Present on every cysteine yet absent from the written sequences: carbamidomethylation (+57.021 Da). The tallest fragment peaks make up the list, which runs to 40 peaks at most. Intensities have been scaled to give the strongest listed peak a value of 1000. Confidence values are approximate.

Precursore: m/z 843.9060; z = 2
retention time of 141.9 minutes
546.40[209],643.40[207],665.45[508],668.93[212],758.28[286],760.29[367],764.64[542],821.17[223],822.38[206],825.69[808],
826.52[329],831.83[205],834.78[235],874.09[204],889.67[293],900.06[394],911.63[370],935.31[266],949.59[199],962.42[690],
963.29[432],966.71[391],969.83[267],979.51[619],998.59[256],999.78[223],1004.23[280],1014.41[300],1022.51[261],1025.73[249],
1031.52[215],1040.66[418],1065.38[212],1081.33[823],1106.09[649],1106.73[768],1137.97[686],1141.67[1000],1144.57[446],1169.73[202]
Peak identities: y(6) at 665.45, y(7) at 764.64, y(8) at 911.63, y(9) at 1040.66, y(10) at 1141.67, b(5) at 546.40, b(9) at 1022.51
What it could be:
- DMDALTEFVNIYGAK | 90%
Modified residues: none
Error: +0.2 ppm
Intensity explained: 21%
Bonds covered: 5 of 14
Organism: Staphylococcus aureus
Observed mass: 1685.797 Da
Order not shown by the fragments: D1-L5, N10-K15

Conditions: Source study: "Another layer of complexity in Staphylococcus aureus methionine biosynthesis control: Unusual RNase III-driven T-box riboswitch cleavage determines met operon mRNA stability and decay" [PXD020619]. Sample source (organism): Staphylococcus aureus subsp. aureus str. Newman. The proteins were cleaved with trypsin. Dissociation method: CID. MS2 resolution: low (0.5 m/z tolerance).